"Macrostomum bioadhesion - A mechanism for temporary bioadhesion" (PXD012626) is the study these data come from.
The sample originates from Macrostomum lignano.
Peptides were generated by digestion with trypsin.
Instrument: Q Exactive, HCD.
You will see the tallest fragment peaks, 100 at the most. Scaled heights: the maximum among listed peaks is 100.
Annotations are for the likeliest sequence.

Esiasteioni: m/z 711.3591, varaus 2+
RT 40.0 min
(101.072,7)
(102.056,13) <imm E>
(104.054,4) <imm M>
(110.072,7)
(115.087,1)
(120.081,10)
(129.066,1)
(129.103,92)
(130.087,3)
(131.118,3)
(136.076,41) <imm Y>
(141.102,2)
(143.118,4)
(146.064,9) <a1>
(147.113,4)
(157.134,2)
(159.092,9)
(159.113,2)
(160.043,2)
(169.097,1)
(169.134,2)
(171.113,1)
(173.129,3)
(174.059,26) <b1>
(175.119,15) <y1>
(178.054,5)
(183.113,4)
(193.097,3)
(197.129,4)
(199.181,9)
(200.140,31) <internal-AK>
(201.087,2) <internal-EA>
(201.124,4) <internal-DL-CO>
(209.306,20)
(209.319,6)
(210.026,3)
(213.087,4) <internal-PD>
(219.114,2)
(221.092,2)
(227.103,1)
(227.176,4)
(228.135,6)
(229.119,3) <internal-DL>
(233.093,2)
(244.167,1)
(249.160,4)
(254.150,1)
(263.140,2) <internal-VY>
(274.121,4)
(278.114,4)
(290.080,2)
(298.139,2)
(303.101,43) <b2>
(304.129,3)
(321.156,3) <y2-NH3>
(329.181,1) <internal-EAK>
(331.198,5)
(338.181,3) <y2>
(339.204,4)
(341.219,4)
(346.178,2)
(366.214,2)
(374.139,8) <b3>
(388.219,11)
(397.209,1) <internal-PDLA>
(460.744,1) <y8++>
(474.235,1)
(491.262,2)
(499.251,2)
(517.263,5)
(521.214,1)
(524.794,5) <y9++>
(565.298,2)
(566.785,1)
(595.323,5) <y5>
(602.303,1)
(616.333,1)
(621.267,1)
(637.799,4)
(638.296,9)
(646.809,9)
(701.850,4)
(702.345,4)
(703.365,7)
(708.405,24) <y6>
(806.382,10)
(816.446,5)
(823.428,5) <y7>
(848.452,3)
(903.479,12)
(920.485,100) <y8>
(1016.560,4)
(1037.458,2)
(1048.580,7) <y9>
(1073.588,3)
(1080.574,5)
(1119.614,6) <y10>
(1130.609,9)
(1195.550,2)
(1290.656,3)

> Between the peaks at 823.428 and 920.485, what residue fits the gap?
Taking the difference yields 97.057, in agreement with proline (P), residue mass 97.053.

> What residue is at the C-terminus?
That is arginine (R).

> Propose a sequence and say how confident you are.
(ac)-MEAKPDLASVYR [99%]

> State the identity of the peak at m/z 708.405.
For m/z 708.405, the assignment is y6: the last 6 residues (LASVYR), charge 1+.

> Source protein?
EF-hand domain-containing protein (A0A1I8IAG6), residues 1136 to 1147; it is shared, with other genes numbering 2.